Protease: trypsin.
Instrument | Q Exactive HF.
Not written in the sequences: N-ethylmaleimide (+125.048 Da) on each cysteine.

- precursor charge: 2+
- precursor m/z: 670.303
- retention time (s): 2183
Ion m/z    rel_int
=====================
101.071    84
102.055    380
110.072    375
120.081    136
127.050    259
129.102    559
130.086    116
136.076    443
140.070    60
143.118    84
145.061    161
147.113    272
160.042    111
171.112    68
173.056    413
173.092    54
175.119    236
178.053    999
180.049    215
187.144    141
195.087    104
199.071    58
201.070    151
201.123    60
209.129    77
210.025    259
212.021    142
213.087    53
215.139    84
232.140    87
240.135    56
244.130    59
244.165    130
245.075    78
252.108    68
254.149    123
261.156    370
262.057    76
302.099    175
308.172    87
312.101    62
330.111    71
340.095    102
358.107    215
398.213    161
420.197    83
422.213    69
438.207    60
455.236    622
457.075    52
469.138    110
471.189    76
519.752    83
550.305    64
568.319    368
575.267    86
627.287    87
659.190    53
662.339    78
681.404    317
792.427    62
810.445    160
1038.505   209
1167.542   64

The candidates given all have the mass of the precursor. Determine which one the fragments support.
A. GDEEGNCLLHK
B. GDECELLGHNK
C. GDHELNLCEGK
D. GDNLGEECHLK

GDECELLGHNK, listed as B. Number of matched b and y ions: 7 for A, 13 for B, 3 for C and 3 for D.

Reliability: confident, 99%
Labelled peaks:
102.055	imm E
110.072	imm H
129.102	y1-H2O
130.086	y1-NH3
145.061	a2
147.113	y1
173.056	b2
244.130	y2-NH3
261.156	y2
302.099	b3
308.172	LGH internal
398.213	y3
422.213	LGHN internal
438.207	y4-NH3
455.236	y4
471.189	CEL internal
519.752	y8++
568.319	y5
575.267	y9-H2O++
659.190	b5
681.404	y6
792.427	y7-H2O
810.445	y7
1038.505	y8
1167.542	y9